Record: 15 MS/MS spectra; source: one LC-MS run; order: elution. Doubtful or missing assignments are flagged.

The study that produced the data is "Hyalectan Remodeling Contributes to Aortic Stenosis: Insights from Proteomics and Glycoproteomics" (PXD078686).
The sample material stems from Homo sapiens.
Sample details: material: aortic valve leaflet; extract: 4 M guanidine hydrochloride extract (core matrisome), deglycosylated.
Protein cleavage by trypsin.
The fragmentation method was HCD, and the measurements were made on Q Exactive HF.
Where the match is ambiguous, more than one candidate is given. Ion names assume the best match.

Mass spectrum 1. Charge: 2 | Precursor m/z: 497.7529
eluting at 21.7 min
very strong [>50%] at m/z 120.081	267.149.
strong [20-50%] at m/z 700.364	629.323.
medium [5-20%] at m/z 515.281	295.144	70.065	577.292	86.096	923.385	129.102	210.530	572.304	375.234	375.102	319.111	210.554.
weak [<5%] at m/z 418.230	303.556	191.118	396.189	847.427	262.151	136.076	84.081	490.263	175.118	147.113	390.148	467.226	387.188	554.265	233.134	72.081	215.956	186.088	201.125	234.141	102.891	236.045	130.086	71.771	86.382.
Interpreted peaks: 70.065 = imm. P, 84.081 = imm. K-NH3, 120.081 = imm. F, 129.102 = y1-H2O, 130.086 = y1-NH3, 147.113 = y1, 186.088 = int. AGG, 234.141 = y2, 267.149 = a2, 295.144 = b2, 418.230 = y4, 515.281 = y5, 572.304 = y6, 629.323 = y7, 700.364 = y8, 847.427 = y9
Peptide call: FFAGGPP(ox)ASK
Estimated probability: 70%
Other contenders: none found

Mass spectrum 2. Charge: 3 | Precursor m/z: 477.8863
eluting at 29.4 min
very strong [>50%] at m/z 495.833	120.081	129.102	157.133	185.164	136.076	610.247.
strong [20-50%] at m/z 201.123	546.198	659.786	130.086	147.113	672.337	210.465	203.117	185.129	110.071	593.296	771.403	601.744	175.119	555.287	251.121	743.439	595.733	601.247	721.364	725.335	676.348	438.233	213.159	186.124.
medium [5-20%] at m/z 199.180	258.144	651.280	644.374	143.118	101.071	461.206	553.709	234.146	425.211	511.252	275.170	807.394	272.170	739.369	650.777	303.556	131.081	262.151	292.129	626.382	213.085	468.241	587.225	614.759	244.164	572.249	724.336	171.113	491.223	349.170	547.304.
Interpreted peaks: 101.071 = imm. Q, 129.102 = y1-H2O, 130.086 = y1-NH3, 131.081 = y3 2+, 136.076 = imm. Y, 147.113 = y1, 185.164 = a2, 186.124 = y2-H2O, 213.159 = b2, 511.252 = y5, 553.709 = y10 2+, 601.247 = y11-H2O 2+, 601.744 = y11-NH3 2+, 610.247 = y11 2+, 650.777 = y12-H2O 2+, 651.280 = y12-NH3 2+, 659.786 = y12 2+
Peptide call: IVLGQEQDSYGGK plus a calcium ion in place of two protons (+37.947 Da), site not determined
Estimated probability: 90%
Other contenders: none found

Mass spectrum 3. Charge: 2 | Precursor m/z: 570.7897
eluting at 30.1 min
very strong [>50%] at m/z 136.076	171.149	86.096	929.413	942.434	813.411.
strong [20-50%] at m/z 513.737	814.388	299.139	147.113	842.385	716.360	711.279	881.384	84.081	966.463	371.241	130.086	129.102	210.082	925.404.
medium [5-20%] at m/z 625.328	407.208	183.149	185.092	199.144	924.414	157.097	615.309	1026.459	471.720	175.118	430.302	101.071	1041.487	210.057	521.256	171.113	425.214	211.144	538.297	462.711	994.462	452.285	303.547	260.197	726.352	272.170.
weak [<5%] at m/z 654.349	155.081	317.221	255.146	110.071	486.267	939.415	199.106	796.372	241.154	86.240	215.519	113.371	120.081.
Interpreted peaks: 84.081 = imm. K-NH3, 86.096 = imm. L/I, 101.071 = imm. Q, 129.102 = y1-H2O, 130.086 = y1-NH3, 147.113 = y1, 171.113 = int. LG, 171.149 = a2, 199.144 = b2, 260.197 = y2, 317.221 = y3, 430.302 = y4, 462.711 = y8-H2O 2+, 471.720 = y8 2+, 521.256 = y9 2+, 654.349 = y6, 711.279 = b6, 796.372 = y7-H2O, 814.388 = y7, 881.384 = b8, 924.414 = y8-H2O, 925.404 = y8-NH3, 942.434 = y8, 994.462 = b9, 1041.487 = y9
Peptide call: VVQC(cam)SDLGLK with a sodium ion in place of a proton (+21.982 Da) (unlocalised)
Estimated probability: 90%
Other contenders: none found

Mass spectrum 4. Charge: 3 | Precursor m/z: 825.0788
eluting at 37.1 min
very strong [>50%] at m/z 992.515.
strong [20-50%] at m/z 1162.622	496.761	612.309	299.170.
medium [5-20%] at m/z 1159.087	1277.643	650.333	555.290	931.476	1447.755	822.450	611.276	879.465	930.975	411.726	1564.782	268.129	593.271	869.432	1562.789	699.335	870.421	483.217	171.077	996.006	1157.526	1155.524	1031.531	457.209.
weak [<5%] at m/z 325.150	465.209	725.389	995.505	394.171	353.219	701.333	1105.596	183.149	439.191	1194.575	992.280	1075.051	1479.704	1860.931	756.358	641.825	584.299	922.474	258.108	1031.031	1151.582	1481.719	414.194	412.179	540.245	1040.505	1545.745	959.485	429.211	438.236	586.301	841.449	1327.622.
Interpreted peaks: nothing assigned
Peptide call: no confident match

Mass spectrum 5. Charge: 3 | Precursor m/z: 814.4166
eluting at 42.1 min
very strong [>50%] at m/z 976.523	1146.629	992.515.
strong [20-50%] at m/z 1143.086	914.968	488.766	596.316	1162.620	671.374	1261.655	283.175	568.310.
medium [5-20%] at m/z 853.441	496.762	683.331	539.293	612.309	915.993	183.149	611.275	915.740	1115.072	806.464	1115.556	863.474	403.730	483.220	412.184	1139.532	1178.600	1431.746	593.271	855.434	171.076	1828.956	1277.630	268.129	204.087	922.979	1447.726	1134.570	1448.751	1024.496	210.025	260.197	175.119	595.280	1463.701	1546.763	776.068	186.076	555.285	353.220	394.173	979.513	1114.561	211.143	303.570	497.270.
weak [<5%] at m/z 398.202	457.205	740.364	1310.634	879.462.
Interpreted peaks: 175.119 = y1, 496.762 = b9 2+, 853.441 = b15 2+, 992.515 = b9, 1143.086 = y20-H2O 2+
Peptide call: HDEVDILGLDGHIYKGRMDTR via the M+1 peak
Estimated probability: 20%
Other contenders: GARGPTGKPGPKGTSGGDGPPGPPGER, 20%
More than one peptide fits the precursor and some of the fragments.

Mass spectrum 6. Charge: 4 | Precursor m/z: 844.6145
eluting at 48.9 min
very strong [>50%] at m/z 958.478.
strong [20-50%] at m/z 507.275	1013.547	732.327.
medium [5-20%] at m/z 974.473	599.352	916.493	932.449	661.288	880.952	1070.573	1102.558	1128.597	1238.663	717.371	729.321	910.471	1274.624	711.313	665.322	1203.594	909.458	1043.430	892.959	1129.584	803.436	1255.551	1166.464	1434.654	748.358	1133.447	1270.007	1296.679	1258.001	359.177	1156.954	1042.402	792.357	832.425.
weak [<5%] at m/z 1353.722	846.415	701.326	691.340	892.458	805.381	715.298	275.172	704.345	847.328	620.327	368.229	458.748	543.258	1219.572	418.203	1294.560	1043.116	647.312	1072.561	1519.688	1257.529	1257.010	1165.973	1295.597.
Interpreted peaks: nothing assigned
Peptide call: unassigned

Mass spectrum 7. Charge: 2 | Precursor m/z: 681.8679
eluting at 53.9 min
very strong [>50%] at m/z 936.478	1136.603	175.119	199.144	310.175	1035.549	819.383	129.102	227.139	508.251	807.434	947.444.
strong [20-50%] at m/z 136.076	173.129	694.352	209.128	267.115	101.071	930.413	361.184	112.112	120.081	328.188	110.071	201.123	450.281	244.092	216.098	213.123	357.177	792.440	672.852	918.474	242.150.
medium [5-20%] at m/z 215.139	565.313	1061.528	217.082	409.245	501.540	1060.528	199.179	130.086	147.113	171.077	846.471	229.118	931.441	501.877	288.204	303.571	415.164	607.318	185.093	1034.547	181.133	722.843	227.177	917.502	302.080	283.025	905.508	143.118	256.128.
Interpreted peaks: 112.112 = a1, 120.081 = imm. F, 173.129 = int. TV-CO, 175.119 = y1, 199.144 = a2, 201.123 = int. TV, 209.128 = b2-H2O, 227.139 = b2, 229.118 = int. VE, 310.175 = b3-H2O, 328.188 = b3, 409.245 = b4-H2O, 450.281 = y3, 565.313 = y4, 672.852 = prec-H2O 2+, 694.352 = y5, 807.434 = y6, 918.474 = y7-H2O, 936.478 = y7, 1035.549 = y8, 1060.528 = b9, 1136.603 = y9
Peptide call: (+26)-ISTVELEDFKR
Estimated probability: 90%
Other contenders: none found
Bond coverage: 9 of 10
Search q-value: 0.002

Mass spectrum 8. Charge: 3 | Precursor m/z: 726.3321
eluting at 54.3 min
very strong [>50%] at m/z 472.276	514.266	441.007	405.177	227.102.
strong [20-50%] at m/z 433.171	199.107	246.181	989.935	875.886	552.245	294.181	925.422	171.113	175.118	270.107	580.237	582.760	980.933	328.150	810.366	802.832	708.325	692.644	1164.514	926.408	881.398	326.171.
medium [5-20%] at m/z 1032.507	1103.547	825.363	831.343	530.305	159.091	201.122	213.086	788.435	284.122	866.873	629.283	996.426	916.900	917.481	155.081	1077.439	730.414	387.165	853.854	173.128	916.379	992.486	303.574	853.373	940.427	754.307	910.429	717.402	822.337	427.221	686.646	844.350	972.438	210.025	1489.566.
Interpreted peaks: 171.113 = a2, 199.107 = b2, 246.181 = y2, 326.171 = int. PEV, 328.150 = b3, 427.221 = b4, 472.276 = y4, 825.363 = y14 2+, 844.350 = b15-H2O 2+, 866.873 = y15-H2O 2+, 875.886 = y15 2+, 916.900 = y16-NH3 2+, 925.422 = y16 2+, 940.427 = y8, 980.933 = y17-H2O 2+, 989.935 = y17 2+
Peptide call: TPEVTC(cam)VVVDVSHEDPEVK with a potassium ion in place of a proton (+37.956 Da) (unlocalised)
Estimated probability: 40%
Other contenders: none found

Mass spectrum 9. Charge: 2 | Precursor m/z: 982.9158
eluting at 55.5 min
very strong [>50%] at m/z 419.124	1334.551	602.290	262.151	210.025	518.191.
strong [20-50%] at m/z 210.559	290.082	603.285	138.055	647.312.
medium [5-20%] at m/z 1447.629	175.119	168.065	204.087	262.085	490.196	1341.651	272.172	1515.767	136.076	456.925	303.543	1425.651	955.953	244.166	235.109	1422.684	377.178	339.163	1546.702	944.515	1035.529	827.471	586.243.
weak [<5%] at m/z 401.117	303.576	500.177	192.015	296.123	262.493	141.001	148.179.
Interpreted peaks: 175.119 = y1, 262.085 = a2, 262.151 = y2, 290.082 = b2, 377.178 = y3, 401.117 = b3-H2O, 419.124 = b3, 490.196 = a4, 500.177 = b4-H2O, 518.191 = b4, 602.290 = y5, 1334.551 = y11, 1447.629 = y12, 1546.702 = y13
Peptide call: C(cam)EEVIPDEEFDPQN(deam)SR
Estimated probability: 99%
Other contenders: none found
Bond coverage: 8 of 15
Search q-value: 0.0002

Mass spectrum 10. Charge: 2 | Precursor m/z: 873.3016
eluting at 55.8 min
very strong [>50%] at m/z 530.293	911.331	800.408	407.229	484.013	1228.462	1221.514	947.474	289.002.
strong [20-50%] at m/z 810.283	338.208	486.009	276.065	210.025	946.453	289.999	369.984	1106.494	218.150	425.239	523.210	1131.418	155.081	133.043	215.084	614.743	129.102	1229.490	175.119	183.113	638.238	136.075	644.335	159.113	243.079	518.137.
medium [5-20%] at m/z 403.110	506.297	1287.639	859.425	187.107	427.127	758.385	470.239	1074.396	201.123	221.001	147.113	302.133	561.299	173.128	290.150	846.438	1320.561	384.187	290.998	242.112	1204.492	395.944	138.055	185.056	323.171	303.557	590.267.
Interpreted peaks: 133.043 = imm. C(cam), 136.075 = imm. Y, 175.119 = y1, 215.084 = a2, 243.079 = b2, 403.110 = b3, 518.137 = b4, 523.210 = y4, 614.743 = y11 2+, 638.238 = y5, 810.283 = y7, 911.331 = y8, 1074.396 = y9, 1131.418 = y10, 1228.462 = y11
Peptide call: C(pyrocam)VC(cam)DPGYTGDDC(cam)GMR
Estimated probability: 75%
Other contenders: none found

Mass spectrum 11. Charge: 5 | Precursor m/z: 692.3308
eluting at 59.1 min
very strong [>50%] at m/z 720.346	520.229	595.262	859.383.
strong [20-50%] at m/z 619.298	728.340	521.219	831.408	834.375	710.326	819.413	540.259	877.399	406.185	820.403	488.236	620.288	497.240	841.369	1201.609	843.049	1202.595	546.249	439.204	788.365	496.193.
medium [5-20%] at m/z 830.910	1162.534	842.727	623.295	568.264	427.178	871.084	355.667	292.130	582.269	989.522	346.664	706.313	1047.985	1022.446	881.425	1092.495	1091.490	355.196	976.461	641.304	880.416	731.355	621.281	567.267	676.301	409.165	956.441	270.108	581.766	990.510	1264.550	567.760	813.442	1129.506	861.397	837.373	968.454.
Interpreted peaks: 270.108 = int. PN(deam)G, 292.130 = int. YQ, 355.667 = b7-H2O 2+, 406.185 = y3, 409.165 = b4-H2O, 427.178 = b4, 520.229 = y4, 540.259 = b5, 619.298 = y5, 623.295 = b6-H2O, 641.304 = b6, 676.301 = b12 2+, 710.326 = b7-H2O, 720.346 = y6, 728.340 = b7, 819.413 = y7, 841.369 = b8-H2O, 842.727 = b22 3+, 859.383 = b8, 880.416 = b23 3+, 989.522 = y9, 1022.446 = b9, 1201.609 = y11, 1264.550 = b11
Peptide call: HGMTLTSMYQNSNIQIHHYPN(deam)GIVTVNC(cam)AR
Estimated probability: 85%
Other contenders: HGMTLTSMYQNSN(deam)IQIHHYPNGIVTVNC(cam)AR, 5%
The site of the modification is ambiguous.
Bond coverage: 16 of 29

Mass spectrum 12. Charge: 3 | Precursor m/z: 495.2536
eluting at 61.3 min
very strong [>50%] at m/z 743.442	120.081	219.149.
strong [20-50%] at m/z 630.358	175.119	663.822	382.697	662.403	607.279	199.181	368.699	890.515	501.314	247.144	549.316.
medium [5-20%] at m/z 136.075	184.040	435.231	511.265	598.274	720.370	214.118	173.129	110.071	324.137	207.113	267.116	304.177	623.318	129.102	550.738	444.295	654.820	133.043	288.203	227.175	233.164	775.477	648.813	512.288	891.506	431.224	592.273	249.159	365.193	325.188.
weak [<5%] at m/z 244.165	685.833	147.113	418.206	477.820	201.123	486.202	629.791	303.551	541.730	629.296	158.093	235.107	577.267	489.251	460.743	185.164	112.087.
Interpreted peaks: 112.087 = imm. R-NH3, 136.075 = imm. Y, 158.093 = y1-NH3, 175.119 = y1, 199.181 = a2, 227.175 = b2, 418.206 = y3-NH3, 435.231 = y3, 489.251 = prec-H2O 3+, 623.318 = y5, 629.296 = y11 2+, 685.833 = y12 2+, 720.370 = y6
Peptide call: ILISGLEPSTPYR and a calcium ion in place of two protons (+37.947 Da), position not fixed by the fragments
Estimated probability: 70%
Other contenders: none found

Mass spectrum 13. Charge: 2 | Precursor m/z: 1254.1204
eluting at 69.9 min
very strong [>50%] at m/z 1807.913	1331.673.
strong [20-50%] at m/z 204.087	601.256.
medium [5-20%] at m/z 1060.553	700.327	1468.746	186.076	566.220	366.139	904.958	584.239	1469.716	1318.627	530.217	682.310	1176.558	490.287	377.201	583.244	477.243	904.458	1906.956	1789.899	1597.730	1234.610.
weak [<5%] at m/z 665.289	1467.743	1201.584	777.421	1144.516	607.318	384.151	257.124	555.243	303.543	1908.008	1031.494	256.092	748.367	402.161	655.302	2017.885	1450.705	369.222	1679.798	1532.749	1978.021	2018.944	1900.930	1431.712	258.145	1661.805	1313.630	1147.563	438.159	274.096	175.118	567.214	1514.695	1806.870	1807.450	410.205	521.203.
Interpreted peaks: 256.092 = b3-H2O, 258.145 = y2-H2O, 377.201 = y3, 384.151 = b4-H2O, 402.161 = b4, 477.243 = int. PLEH, 490.287 = y4, 530.217 = b5, 583.244 = b6-H2O, 584.239 = b6-NH3, 601.256 = b6, 682.310 = b7-H2O, 700.327 = b7, 1176.558 = b11, 1900.930 = b18
Peptide call: DGTQQAVPLEHPSSPWGLN(deam)LTEK via the M+2 peak
Estimated probability: 85%
Other contenders: DGTQQAVPLEHPSSPWGLNLTEK via the M+3 peak, 5%
Deamidation and a 13C precursor both add about 1 Da.
Bond coverage: 8 of 22

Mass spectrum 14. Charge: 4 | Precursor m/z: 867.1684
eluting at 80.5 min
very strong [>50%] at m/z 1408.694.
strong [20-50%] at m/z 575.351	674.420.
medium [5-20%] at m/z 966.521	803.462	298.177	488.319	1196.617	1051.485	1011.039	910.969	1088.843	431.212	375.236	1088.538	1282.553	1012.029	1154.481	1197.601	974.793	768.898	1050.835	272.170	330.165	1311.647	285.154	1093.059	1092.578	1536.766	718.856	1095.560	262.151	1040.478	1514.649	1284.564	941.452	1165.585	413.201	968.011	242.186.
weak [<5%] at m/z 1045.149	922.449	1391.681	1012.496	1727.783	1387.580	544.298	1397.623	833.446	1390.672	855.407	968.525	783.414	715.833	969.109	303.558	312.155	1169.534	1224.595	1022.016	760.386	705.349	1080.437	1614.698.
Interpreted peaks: 242.186 = int. LK, 262.151 = y2, 285.154 = int. IGN, 298.177 = b3-H2O, 312.155 = int. TID-H2O, 330.165 = int. TID, 375.236 = y3, 413.201 = b4-H2O, 431.212 = b4, 488.319 = y4, 544.298 = b5, 575.351 = y5, 674.420 = y6, 760.386 = y13-NH3 2+, 768.898 = y13 2+, 803.462 = y7, 910.969 = y16 2+, 966.521 = y8, 974.793 = y25 3+, 1011.039 = y18 2+, 1012.496 = y26 3+, 1050.835 = y27 3+, 1088.538 = y28 3+, 1092.578 = y19 2+, 1095.560 = y9, 1154.481 = b10, 1196.617 = y10, 1282.553 = b11, 1311.647 = y11, 1390.672 = y12-H2O, 1391.681 = y12-NH3, 1408.694 = y12, 1514.649 = b13-H2O
Peptide call: TTIDLTEDENQYSIGNLKPDTEYEVSLISR plus a sodium ion in place of a proton (+21.982 Da), site not determined
Estimated probability: 90%
Other contenders: none found

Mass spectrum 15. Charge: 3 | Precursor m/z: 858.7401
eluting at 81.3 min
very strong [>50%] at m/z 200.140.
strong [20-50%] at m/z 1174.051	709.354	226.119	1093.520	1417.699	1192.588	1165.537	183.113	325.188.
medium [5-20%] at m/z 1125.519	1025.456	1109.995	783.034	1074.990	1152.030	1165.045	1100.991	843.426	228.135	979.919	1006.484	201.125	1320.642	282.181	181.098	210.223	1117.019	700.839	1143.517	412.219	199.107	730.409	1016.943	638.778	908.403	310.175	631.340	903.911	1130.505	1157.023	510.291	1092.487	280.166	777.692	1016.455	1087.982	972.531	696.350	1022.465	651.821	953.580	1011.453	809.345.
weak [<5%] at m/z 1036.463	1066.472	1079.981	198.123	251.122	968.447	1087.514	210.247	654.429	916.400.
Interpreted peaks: 181.098 = int. PT-H2O, 183.113 = int. TV-H2O, 199.107 = int. PT, 200.140 = a2, 201.125 = int. TV, 228.135 = b2, 325.188 = b3, 412.219 = int. PTVN, 631.340 = y5, 730.409 = y6, 783.034 = y19 3+, 903.911 = y14 2+, 968.447 = y15 2+, 972.531 = y8, 1016.455 = y16-H2O 2+, 1016.943 = y16-NH3 2+, 1025.456 = y16 2+, 1066.472 = y17-NH3 2+, 1074.990 = y17 2+, 1117.019 = y18-NH3 2+, 1125.519 = y18 2+, 1165.045 = y19-H2O 2+, 1165.537 = y19-NH3 2+, 1174.051 = y19 2+
Peptide call: NIPTVNENLENYYLEVNQLEK and a calcium ion in place of two protons (+37.947 Da), position not fixed by the fragments
Estimated probability: 40%
Other contenders: none found